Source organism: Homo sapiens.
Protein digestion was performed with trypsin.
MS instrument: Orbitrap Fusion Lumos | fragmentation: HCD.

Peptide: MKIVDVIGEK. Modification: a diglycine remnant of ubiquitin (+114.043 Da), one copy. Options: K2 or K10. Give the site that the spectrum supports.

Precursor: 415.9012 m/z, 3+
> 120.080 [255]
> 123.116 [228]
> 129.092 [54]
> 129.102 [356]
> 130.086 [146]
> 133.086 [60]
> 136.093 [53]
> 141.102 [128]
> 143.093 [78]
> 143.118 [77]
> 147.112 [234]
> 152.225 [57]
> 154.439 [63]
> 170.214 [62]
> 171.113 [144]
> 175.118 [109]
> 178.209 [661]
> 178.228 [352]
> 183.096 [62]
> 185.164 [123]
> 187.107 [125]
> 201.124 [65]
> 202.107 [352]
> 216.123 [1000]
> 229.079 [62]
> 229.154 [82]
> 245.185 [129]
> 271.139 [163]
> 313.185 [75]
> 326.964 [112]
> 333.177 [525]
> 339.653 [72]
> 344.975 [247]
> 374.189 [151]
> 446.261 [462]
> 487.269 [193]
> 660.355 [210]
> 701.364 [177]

The site is K2, and the peptide is written MK[+114.0429]IVDVIGEK. The observation of y1 at 147.112, y3 at 333.177 and y4 at 446.261 is consistent with K2 and inconsistent with K10.

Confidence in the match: 99%
Annotated peaks:
- 147.112: y1
- 333.177: y3
- 446.261: y4
- 660.355: y6
- 374.189: b2
- 487.269: b3
- 701.364: b5
- 129.102: y1-H2O
- 130.086: y1-NH3